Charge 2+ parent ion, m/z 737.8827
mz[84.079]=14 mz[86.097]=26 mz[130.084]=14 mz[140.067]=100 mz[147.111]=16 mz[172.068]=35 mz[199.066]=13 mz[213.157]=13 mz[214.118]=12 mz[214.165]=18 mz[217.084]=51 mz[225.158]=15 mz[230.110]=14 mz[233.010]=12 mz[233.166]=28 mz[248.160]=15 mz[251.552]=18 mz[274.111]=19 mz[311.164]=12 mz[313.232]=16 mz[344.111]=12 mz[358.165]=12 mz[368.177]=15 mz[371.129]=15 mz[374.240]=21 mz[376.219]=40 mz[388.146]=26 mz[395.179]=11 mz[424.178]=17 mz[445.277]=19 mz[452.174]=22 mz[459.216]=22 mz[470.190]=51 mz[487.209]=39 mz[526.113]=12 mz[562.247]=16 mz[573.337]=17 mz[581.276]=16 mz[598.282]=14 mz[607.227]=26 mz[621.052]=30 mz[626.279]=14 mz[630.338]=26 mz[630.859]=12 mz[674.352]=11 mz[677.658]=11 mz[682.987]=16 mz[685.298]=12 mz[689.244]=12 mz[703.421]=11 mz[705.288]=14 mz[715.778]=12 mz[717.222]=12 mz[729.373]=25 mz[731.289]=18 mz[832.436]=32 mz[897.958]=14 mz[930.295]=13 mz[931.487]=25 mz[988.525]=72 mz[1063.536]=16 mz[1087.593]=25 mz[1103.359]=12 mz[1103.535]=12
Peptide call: TDGNVGVC[+57.0215]VQANLK, 0.90
Modified residues: carbamidomethylation on C8 | Molecular formula: C60H103N19O22S | Share of listed intensity explained: 29% | Backbone bonds with an ion: 8 of 13 | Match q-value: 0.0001 | Species: Haloferax mediterranei | Observed mass: 1473.751 Da | Stretches of unproven order: T1-D2, G3-N4, G6-V7, C8-V9, N12-L13
Identified fragments: {"imm. K-NH3": 84.079, "imm. L/I": 86.097, "y1": 147.111, "b2": 217.084, "y3": 374.240, "b4": 388.146, "y4": 445.277, "b5-NH3": 470.190, "y5": 573.337, "b7-NH3": 626.279, "y7": 832.436, "y9": 988.525, "y10": 1087.593}

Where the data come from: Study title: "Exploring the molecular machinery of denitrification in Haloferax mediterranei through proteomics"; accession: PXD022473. In terms of species, the sample is from Haloferax mediterranei ATCC 33500. The sample: strain: R-4 (ATCC 33500); material: membrane fraction (detergent micelles); genotype: wild type; treatment: anaerobic with 50 mM nitrate (denitrifying); time: 6 days anaerobic incubation; medium: 20% salt water with 0.5% yeast extract; extract: Triton X-100 solubilised membrane proteins; method: reversed-phase peptide LC, positive ESI QTOF, Auto MS/MS. The peptides come from proteins digested with trypsin. Fragmented using CID.